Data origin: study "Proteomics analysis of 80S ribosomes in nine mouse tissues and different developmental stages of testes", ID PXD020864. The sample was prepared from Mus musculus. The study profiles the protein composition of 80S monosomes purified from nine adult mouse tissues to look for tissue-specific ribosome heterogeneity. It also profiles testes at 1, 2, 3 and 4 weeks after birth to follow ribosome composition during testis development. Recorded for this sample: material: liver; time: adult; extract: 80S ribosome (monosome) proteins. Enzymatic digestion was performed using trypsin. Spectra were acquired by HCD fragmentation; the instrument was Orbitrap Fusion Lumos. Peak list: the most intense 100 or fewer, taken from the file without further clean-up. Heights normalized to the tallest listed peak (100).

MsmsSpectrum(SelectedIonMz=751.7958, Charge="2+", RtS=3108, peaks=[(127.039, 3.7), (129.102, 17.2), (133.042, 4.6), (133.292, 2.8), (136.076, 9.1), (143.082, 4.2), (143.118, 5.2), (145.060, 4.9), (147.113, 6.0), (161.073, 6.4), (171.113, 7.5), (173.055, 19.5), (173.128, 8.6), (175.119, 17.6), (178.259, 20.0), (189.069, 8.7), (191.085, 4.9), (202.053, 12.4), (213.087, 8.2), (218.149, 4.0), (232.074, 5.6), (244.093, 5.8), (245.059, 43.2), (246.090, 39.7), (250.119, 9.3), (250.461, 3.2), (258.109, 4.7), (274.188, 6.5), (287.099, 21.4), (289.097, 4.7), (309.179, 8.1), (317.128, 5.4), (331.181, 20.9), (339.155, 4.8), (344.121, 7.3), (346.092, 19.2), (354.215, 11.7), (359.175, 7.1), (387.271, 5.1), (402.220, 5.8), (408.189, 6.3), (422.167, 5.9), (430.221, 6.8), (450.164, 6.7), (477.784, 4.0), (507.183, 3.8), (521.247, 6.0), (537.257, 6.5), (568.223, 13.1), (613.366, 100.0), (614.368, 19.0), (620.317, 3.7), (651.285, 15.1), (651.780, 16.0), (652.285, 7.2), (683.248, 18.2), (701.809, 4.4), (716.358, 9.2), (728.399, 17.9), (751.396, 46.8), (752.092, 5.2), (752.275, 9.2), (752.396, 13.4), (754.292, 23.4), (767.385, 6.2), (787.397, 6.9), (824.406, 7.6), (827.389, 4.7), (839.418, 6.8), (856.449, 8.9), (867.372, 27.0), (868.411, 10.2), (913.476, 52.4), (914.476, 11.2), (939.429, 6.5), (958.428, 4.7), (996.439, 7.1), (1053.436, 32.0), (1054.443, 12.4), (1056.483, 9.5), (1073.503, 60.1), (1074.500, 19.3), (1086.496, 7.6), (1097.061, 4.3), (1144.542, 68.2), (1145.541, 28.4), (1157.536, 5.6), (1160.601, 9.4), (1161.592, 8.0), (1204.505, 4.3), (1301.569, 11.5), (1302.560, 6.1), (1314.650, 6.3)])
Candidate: [Carbamyl]-ENYGELADC[Carbamidomethyl]C[Carbamidomethyl]TK (confidence 90%)
Modified residues: carbamylation on the N-terminus, carbamidomethylation on C9 and carbamidomethylation on C10
Elemental formula: C59H91N17O25S2
Calculated monoisotopic mass: 1501.5813 Da
Explained intensity: 19%
Bonds covered: 10 of 11
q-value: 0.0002
Protein match: Albumin (Alb, P07724)
Location: 106-117
Taxon: Mus musculus
Measured neutral mass: 1501.577 Da
Order not shown by the fragments: C10-T11
Fragment matches:
147.113 → y1
408.189 → y3
568.223 → y4
683.248 → y5
754.292 → y6
867.372 → y7
1053.436 → y9
173.055 → b1
287.099 → b2
450.164 → b3
507.183 → b4
129.102 → y1-H2O
145.060 → a1
422.167 → a3
133.042 → immonium C(cam)
136.076 → immonium Y
1054.443 → y9 13C